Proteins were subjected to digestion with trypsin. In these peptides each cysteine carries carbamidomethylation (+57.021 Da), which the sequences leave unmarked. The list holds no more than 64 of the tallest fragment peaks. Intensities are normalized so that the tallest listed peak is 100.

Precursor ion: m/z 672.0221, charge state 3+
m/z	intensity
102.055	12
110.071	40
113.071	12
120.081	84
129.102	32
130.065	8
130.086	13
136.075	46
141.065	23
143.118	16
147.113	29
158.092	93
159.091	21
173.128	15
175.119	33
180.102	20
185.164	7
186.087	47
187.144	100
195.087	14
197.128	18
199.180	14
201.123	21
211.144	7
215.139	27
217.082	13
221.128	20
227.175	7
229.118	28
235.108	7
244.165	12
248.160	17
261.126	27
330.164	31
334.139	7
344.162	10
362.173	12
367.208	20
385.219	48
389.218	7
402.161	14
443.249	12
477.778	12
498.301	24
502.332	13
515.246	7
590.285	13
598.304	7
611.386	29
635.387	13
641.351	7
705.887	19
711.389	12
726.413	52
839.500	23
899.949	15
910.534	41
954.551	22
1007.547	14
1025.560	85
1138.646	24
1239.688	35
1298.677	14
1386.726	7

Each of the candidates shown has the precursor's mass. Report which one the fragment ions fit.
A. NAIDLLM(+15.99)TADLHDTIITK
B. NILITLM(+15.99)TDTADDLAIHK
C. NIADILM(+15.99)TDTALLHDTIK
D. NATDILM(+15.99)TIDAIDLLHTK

Selected: D, NATDILM(+15.99)TIDAIDLLHTK. The b and y ions that match come to 3 for A, 1 for B, 4 for C and 15 for D.

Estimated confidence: 0.99
Interpreted peaks: 110.071 [imm H]; 129.102 [y(1)-H2O]; 130.086 [y(1)-NH3]; 147.113 [y(1)]; 158.092 [a(2)]; 186.087 [b(2)]; 187.144 [internal TI-CO]; 197.128 [internal TI-H2O]; 199.180 [internal IL-CO]; 201.123 [internal DI-CO]; 215.139 [internal TI]; 217.082 [internal TD]; 227.175 [internal IL]; 229.118 [internal DI]; 248.160 [y(2)]; 261.126 [internal LM(+15.99)]; 330.164 [internal TDI]; 344.162 [internal LM(+15.99)T-H2O]; 362.173 [internal LM(+15.99)T]; 367.208 [y(3)-H2O]; 385.219 [y(3)]; 402.161 [b(4)]; 443.249 [internal TDIL]; 498.301 [y(4)]; 515.246 [b(5)]; 611.386 [y(5)]; 726.413 [y(6)]; 839.500 [y(7)]; 910.534 [y(8)]; 1007.547 [y(9)-H2O]; 1025.560 [y(9)]; 1138.646 [y(10)]; 1239.688 [y(11)]; 1386.726 [y(12)]